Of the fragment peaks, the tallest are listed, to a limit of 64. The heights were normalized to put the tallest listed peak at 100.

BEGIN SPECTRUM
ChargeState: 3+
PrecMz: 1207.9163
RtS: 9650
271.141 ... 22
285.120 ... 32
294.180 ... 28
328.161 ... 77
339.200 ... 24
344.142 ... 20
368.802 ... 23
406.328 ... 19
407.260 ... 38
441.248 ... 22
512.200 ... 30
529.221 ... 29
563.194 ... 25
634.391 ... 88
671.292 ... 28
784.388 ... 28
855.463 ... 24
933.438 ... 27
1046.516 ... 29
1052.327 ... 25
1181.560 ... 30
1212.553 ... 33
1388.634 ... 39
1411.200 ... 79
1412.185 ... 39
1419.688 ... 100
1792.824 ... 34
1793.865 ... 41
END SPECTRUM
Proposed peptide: AAQGIDDIPFGITSNTDIFKEYEMESDGVALFK, 90%
Elemental formula: C162H245N37O55S; Calculated monoisotopic mass: 3620.7232 Da; Cleavages seen: 11 of 32; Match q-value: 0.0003; Species: Mytilus edulis; Order not fixed by the main ion series: A1-Q3, P9-I12, T13-I18, F19-E21, Y22-D27, G28-A30, F32-K33
Fragment annotation: 271.14 -> b3; 294.18 -> y2; 328.16 -> b4; 344.14 -> int(IDD); 407.26 -> y3; 441.25 -> b5; 634.39 -> y6; 671.29 -> b7; 784.39 -> b8; 1181.56 -> b12-NH3; 1212.55 -> y21(2+); 1388.63 -> y12; 1419.69 -> y25(2+); 1792.82 -> y15

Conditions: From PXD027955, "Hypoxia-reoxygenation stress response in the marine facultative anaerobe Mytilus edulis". Material from Mytilus edulis was analysed. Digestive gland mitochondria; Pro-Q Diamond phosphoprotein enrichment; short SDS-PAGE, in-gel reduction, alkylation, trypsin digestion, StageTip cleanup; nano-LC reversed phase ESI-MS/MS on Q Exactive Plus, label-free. Sample conditions: material: digestive gland mitochondria; extract: phosphoprotein enrichment; treatment: hypoxia-reoxygenation (10 min anoxia, 15 min reoxygenation). Enzyme used for proteolysis: trypsin.